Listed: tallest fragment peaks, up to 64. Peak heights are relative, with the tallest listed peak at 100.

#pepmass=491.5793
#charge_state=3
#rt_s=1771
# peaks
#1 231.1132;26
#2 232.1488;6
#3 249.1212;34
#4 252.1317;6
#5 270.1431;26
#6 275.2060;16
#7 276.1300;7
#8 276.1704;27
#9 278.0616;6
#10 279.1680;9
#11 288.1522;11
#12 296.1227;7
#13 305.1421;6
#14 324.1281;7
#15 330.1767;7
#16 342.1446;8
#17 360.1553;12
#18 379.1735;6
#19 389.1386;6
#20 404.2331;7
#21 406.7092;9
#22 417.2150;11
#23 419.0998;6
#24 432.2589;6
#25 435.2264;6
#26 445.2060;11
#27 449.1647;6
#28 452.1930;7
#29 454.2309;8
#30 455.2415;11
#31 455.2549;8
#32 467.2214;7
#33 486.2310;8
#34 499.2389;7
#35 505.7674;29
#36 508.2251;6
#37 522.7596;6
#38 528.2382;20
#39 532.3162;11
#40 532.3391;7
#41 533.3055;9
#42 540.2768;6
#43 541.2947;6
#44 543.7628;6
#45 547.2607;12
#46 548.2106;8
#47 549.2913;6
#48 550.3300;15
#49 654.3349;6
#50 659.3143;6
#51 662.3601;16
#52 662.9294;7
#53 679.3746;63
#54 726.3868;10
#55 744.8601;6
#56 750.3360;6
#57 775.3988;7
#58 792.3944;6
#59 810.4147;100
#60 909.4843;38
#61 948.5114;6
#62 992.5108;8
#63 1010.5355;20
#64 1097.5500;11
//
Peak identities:
275.2060	y2
550.3300	y4
679.3746	y5
810.4147	y6
909.4843	y7
455.2415	y7 2+
1010.5355	y8
505.7674	y8 2+
1097.5500	y9
549.2913	y9 2+
533.3055	y4-NH3
662.3601	y5-NH3
792.3944	y6-H2O
992.5108	y8-H2O
540.2768	y9-H2O 2+
445.2060	b4-H2O
249.1212	a2
231.1132	internal VM
270.1431	internal VST-H2O
276.1704	internal FK
288.1522	internal VST
342.1446	internal VME-H2O
360.1553	internal VME
Peptide: EFVSTVMEQFKK (high)
Modified residues: none; Calculated mass: 1471.7381 Da; Bonds covered: 7 of 11; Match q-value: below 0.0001; Residues whose order the peaks leave open: E1-V3, Q9-F10

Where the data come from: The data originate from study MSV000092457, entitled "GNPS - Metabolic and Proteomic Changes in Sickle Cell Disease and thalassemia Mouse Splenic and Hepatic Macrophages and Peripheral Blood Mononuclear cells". Sampled organism(s): Mus musculus. Sample conditions: material: spleen macrophages; health: beta-thalassemia; genotype: Hbbth3/+ (heterozygous beta1/beta2 globin deletion). enzyme=trypsin. Measurements were performed with timsTOF Pro 2 as the instrument.